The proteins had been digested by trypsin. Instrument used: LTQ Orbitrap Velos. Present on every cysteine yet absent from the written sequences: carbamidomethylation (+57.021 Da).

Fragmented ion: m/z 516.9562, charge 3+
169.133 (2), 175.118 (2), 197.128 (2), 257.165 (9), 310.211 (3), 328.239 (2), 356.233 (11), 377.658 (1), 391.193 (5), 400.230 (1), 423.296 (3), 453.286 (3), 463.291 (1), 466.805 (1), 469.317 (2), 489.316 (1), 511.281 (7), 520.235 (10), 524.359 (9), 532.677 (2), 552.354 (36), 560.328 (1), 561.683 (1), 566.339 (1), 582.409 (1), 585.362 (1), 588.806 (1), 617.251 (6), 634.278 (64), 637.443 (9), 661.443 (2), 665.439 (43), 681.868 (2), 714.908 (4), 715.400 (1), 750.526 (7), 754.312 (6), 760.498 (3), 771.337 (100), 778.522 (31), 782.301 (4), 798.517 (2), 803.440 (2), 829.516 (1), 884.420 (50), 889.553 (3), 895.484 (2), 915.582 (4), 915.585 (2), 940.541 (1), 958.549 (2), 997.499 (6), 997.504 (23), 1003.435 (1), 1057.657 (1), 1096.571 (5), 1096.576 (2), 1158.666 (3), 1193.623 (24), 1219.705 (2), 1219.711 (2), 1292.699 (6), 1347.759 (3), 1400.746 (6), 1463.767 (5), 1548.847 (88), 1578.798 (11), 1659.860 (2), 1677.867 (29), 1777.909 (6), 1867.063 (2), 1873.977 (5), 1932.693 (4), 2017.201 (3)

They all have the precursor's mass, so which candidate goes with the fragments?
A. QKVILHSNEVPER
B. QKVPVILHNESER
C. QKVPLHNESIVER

Option B. Tally of matched b and y ions: 7 for A, 18 for B and 7 for C.

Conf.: very strong
Peak identities:
ion	m/z
y1	175.118
y3	391.193
y4	520.235
y5	634.278
y6	771.337
y7	884.420
y8	997.504
y9	1096.576
y10	1193.623
y11	1292.699
b2	257.165
b3	356.233
b4	453.286
b5	552.354
b6	665.439
b7	778.522
b8	915.582
b10	1158.666
y5-NH3	617.251
y6-NH3	754.312
y6-NH3++	377.658
y10-NH3++	588.806
b7-H2O	760.498
a3	328.239
a5	524.359
a6	637.443
a7	750.526
prec-NH3+++	511.281
prec	1548.847
int(VP-CO)	169.133
int(VP)	197.128
int(PVI)	310.211
int(PVIL)	423.296